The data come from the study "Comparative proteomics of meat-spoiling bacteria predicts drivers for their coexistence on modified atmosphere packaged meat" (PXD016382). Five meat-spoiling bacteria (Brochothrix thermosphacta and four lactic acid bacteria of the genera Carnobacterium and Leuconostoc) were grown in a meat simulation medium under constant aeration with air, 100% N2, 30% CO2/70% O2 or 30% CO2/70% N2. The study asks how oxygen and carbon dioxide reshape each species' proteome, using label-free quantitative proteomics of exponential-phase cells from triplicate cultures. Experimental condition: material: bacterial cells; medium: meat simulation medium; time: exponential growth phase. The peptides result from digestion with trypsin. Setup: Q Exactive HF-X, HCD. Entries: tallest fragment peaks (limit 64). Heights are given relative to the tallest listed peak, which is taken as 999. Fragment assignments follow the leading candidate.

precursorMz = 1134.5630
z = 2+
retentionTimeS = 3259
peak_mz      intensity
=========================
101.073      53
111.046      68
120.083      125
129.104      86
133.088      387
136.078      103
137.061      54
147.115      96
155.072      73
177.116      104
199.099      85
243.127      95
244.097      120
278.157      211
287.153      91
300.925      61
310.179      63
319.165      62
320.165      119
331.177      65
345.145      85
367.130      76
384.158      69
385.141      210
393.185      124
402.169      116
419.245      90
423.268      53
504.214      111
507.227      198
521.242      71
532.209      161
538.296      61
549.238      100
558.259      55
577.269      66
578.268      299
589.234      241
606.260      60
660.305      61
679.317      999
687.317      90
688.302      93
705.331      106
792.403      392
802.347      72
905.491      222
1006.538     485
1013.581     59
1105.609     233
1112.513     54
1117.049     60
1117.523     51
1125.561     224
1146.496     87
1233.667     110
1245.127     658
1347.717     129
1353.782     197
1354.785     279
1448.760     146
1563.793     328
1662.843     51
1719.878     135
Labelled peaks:
y1 +K	147.12
y2 +M	278.16
y3 +D	393.19
y4 +N	507.23
y5 +A	578.27
y6 +T	679.32
y7 +I	792.40
y8 +L	905.49
y9 +T	1006.54
y10 +V	1105.61
y11 +Q	1233.67
y12 +N	1347.72
y13 +T	1448.76
y14 +D	1563.79
y16 +GV	1719.88
b2 +QD	244.10
b3 +T	345.15
b4 +G	402.17
b5 +F	549.24
b6 +G	606.26
b7 +V	705.33
y1-18	129.10
b4-18	384.16
b4-17	385.14
b5-17	532.21
b6-17	589.23
b7-18	687.32
b7-17	688.30
b8-18	802.35
b11-17	1146.50
a1	101.07
a5	521.24
prec-18^2+	1125.56
imm(F)	120.08
Proposed sequence: QDTGFGVDTNQVTLITANDMK
Probability: 99%
Modifications: none
Mass error: +16.5 ppm
Intensity explained: 65%
Cleavages seen: 19 of 20
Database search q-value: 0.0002
Protein: Coenzyme A biosynthesis bifunctional protein CoaBC (coaBC, A0A2X0R907)
Residues: 354-374
Organism: Brochothrix thermosphacta
Measured neutral mass: 2267.111 Da
Residues whose order the peaks leave open: Q1-D2